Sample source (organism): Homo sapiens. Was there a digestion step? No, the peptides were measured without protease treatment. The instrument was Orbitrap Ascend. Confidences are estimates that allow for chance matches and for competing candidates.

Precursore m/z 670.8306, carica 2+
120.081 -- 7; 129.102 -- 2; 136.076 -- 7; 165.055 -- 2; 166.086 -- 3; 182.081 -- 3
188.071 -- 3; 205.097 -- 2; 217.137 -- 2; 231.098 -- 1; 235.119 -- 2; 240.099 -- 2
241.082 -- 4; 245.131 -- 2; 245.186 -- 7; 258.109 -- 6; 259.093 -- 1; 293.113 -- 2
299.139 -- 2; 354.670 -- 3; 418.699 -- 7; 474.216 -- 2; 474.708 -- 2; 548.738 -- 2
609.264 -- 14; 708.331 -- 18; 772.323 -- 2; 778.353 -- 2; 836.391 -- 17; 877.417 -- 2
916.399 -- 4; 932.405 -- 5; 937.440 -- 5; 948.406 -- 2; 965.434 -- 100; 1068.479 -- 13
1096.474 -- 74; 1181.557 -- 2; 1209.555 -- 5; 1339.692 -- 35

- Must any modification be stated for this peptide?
  No reportable modification.

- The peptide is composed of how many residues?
  11 residues in total.

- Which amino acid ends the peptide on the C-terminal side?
  L/I (leucine or isoleucine).

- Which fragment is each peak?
  - b8, 965.43
- b9, 1096.47
- b6, 708.33
- b7, 836.39
- b5, 609.26
- a9, 1068.48
- Y immonium, 136.08
- b7^2, 418.70
- y2, 245.19
- int. QE, 258.11
- b10, 1209.56
- a8, 937.44
- b6^2, 354.67
- int. MI-28, 217.14
- b8-18^2, 474.22
- b8-17^2, 474.71
- int. QE-18, 240.10
- b8-17, 948.41
- b9^2, 548.74
- a10, 1181.56
- int. MI, 245.13

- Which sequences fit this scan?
  1) RYSSDVQEMIL [0.99]

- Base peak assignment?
  Peak m/z 965.434 -> b8: the first 8 residues (RYSSDVQE), charge 1+.

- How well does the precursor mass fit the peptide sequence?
  The calculated m/z equals 670.8294; accordingly, the error equals +1.8 ppm.